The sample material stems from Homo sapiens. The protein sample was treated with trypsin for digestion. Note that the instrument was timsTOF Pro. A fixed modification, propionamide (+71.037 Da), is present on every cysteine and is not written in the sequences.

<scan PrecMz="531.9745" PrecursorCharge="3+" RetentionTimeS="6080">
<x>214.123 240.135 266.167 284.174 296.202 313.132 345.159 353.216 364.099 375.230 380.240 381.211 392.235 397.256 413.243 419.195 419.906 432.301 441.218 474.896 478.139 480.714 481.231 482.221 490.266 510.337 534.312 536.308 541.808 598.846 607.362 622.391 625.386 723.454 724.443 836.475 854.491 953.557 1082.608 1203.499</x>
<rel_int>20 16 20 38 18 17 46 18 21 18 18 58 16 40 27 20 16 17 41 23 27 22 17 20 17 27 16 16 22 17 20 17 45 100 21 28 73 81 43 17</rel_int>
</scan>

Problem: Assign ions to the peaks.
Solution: y6 = 723.454; y8 = 953.557; y7 = 854.491; b4-H2O = 381.211; int(MVN) = 345.159; y9 = 1082.608; y3 = 397.256; y2 = 284.174; int(GLLE) = 413.243; y4 = 510.337; y9++ = 541.808; y5-NH3 = 607.362

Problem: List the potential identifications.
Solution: EVGLLEVMVNLLHK
Conf.: 0.99

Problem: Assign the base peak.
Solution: m/z 723.454 = y6; the last 6 residues (VNLLHK), charge 1+.

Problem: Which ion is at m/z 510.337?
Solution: Identity of m/z 510.337: y4 - the last 4 residues (LLHK), charge 1+.